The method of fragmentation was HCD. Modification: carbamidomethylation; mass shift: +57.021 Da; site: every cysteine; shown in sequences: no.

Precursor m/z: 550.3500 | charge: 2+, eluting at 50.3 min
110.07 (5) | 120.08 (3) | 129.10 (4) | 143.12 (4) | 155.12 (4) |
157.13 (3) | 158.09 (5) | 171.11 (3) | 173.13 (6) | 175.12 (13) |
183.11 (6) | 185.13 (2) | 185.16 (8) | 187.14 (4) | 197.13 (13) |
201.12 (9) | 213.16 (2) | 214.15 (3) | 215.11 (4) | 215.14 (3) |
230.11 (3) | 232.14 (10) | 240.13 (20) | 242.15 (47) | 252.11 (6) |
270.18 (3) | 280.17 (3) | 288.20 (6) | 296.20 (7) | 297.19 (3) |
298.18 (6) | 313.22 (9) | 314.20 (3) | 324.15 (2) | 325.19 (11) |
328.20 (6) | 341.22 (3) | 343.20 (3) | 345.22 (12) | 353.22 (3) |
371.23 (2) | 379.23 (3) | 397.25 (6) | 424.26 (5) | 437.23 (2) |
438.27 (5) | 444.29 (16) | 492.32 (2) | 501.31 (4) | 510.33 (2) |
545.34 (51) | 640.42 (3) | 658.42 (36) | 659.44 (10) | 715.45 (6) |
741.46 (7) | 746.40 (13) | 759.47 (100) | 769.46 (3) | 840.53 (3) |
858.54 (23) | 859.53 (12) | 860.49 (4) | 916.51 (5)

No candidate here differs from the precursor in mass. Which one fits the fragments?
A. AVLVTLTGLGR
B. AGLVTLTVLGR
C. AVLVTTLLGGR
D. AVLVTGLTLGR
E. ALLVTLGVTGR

B fits best.

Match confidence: 0.90
Interpreted peaks:
- 143.12: int. GL-CO
- 158.09: y(1)-NH3
- 171.11: int. GL
- 173.13: int. VT-CO
- 175.12: y(1)
- 183.11: int. VT-H2O
- 185.16: int. LV-CO
- 187.14: int. TL-CO
- 197.13: int. TL-H2O
- 201.12: int. VT
- 213.16: int. LV
- 214.15: a(3)
- 215.11: y(2)-NH3
- 215.14: int. TL
- 232.14: y(2)
- 242.15: b(3)
- 270.18: int. GLV
- 313.22: a(4)
- 328.20: y(3)-NH3
- 341.22: b(4)
- 345.22: y(3)
- 371.23: int. GLVT
- 424.26: b(5)-H2O
- 444.29: y(4)
- 545.34: y(5)
- 640.42: y(6)-H2O
- 658.42: y(6)
- 741.46: y(7)-H2O
- 759.47: y(7)
- 840.53: y(8)-H2O
- 858.54: y(8)